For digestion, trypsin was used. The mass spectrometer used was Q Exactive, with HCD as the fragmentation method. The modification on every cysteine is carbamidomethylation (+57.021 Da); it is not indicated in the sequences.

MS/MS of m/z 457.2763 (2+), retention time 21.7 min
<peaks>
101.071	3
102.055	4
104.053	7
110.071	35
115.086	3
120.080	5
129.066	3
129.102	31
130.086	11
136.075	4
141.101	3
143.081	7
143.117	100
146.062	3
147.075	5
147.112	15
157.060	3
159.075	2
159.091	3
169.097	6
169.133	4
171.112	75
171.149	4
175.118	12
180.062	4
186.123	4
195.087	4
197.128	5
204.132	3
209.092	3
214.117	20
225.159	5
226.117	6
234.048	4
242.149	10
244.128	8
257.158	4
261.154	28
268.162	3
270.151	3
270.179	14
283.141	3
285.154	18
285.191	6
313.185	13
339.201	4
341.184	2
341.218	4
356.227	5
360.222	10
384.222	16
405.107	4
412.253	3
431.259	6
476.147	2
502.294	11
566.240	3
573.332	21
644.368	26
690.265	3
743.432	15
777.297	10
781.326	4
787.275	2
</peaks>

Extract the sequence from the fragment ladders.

Converting the precursor at m/z 457.2763 (2+) to neutral mass gives 912.538 Da.

y ladder, starting at 19.018 for water plus a proton, read from the C-terminus:
y1 147.112: +128.094 = K
y2 261.154: +114.042 = N
y3 360.222: +99.068 = V
y4 431.259: +71.037 = A
y5 502.294: +71.035 = A
y6 573.332: +71.038 = A
y7 644.368: +71.036 = A
y8 743.432: +99.064 = V
Difference between MH+ and the last y ion: 170.11 = a gap that may be A + V, or G + L/I (this step gives no order)

b ions: N-terminus first, starting mass one proton (1.007):
b2 171.112: +170.105 = a gap that may be A + V, or G + L/I (this step gives no order)
b3 270.179: +99.067 = V
b4 341.218: +71.039 = A
b5 412.253: +71.035 = A

So far the sequence reads [170.105]VAAAAVNK, with masses in place of the unread parts.

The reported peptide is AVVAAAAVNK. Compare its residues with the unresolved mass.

170.105 = AV (calculated 170.106)
Peptide mass: 912.539 Da (calculated).

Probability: 0.99
Matched peaks:
- 143.12: a2
- 171.11: b2
- 129.10: y1-H2O
- 261.15: y2
- 644.37: y7
- 573.33: y6
- 214.12: int. VN
- 285.15: int. AVN
- 147.11: y1
- 743.43: y8
- 270.18: b3
- 313.19: int. VAAA
- 130.09: y1-NH3
- 502.29: y5
- 360.22: y3
- 242.15: int. VAA
- 244.13: y2-NH3
- 143.08: int. AA
- 431.26: y4
- 341.22: b4
- 186.12: int. VN-CO
- 115.09: int. AA-CO
- 412.25: b5